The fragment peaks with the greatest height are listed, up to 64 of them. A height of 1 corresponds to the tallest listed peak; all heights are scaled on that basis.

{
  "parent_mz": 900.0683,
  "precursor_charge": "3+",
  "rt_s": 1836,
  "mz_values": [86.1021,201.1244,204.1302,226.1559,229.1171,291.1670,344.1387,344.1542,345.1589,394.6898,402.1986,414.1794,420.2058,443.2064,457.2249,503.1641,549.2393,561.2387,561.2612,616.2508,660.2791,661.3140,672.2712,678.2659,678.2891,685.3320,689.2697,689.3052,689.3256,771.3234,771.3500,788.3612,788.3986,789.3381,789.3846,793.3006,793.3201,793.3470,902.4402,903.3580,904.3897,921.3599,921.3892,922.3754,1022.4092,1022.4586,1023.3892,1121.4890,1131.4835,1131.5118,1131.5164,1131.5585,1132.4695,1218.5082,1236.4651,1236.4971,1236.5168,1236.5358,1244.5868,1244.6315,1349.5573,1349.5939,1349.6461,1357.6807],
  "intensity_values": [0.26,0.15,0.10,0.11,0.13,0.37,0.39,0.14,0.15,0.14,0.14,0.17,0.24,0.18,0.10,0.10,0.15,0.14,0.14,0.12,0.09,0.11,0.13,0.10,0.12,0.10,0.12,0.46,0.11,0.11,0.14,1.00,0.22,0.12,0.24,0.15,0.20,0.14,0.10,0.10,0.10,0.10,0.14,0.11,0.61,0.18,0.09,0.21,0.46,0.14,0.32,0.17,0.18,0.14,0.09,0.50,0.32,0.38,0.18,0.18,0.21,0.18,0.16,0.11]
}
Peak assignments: 1022.4092 y9; 1236.5358 b10; 291.1670 y3; 1236.5168 y11; 420.2058 y4; 1121.4890 y10; 793.3201 y7; 1349.5939 y12; 1349.6461 b11; 402.1986 y4-H2O; 561.2612 y10++; 1218.5082 b10-H2O; 921.3892 y8; 678.2891 y6; 204.1302 y2; 457.2249 LDDI internal; 903.3580 y8-H2O; 660.2791 y6-H2O
Interpretation: (+57.02)-MGLC(+57.02)FQVLDDIIDVTQDEEESGK, probability 0.20; MGLC(+57.02)FQVLD(+57.02)DIIDVTQDEEESGK, probability 0.15; MGLC(+57.02)FQVLDD(+57.02)IIDVTQDEEESGK, probability 0.10
Measured neutral mass: 2697.183 Da

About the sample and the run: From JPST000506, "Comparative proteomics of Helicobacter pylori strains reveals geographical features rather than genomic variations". Sample details: organism: Helicobacter pylori. The sample was digested using trypsin.